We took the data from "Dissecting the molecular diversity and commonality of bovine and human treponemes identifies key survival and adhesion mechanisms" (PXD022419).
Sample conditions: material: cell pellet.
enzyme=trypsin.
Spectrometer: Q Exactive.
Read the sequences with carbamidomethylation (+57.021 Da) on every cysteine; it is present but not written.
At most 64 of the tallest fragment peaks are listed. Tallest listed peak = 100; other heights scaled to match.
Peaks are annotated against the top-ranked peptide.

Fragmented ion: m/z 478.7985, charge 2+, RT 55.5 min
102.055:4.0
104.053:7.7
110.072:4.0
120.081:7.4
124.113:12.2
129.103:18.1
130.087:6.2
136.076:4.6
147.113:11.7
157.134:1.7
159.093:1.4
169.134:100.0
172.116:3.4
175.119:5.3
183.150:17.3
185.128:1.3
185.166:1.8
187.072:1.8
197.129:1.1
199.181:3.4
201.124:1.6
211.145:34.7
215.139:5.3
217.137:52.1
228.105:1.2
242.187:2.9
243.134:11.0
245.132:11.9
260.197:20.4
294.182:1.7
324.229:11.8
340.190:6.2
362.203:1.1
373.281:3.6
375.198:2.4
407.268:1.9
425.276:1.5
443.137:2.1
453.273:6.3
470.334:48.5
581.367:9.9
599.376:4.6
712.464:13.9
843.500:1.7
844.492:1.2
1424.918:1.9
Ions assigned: y1 +K at 147.113, y2 +L at 260.197, y3 +L at 373.281, y4 +P at 470.334, y5 +E at 599.376, y6 +I at 712.464, y7 +M at 843.500, b2 +LM at 245.132, y1-H2O at 129.103, y1-NH3 at 130.087, y2-H2O at 242.187, y5-H2O at 581.367, a2 at 217.137, internal PL-CO at 183.150, internal PL at 211.145, internal IE-CO at 215.139, internal IE at 243.134, internal PLL at 324.229, internal IEP at 340.190, internal IEPL at 453.273, imm E at 102.055, imm M at 104.053
Best hit: LMIEPLLK
Certainty: secure
Also possible: none found
Formula: C45H81N9O11S
Mass error: +5.0 ppm
Matched intensity: 65%
Backbone bonds with an ion: 7 of 7
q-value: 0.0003
Order taken from the database: none